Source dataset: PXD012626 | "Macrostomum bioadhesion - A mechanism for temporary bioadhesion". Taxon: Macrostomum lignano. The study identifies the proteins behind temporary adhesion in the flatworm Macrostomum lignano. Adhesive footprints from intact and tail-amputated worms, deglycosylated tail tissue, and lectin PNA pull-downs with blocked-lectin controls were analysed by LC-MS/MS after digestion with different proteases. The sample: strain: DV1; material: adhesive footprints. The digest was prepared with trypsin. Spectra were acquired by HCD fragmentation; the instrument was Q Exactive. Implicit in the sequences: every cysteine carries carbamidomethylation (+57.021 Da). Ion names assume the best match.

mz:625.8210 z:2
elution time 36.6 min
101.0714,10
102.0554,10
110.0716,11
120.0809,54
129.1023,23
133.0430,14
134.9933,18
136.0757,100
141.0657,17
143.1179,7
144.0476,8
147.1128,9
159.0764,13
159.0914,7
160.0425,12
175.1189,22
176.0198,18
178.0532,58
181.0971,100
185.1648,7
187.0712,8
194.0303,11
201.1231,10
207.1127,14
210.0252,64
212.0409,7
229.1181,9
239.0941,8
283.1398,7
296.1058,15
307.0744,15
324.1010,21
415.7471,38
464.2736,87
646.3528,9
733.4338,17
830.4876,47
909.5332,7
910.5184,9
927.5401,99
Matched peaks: 136.0757 = Y immonium, 927.5401 = y8, 464.2736 = y8^2, 120.0809 = F immonium, 830.4876 = y7, 415.7471 = y7^2, 175.1189 = y1, 324.1010 = b2, 733.4338 = y6, 296.1058 = a2, 133.0430 = C(cam) immonium, 101.0714 = Q immonium, 910.5184 = y8-17, 283.1398 = int(PGQ)
Matches:
* YCPPGQILFR (prob. 90%)
Modified residues: only the fixed ones
Elemental formula: C58H87N15O14S
Error: -0.3 ppm
Neutral mass: 1249.627 Da
Order taken from the database: Y1-C2, G5-F9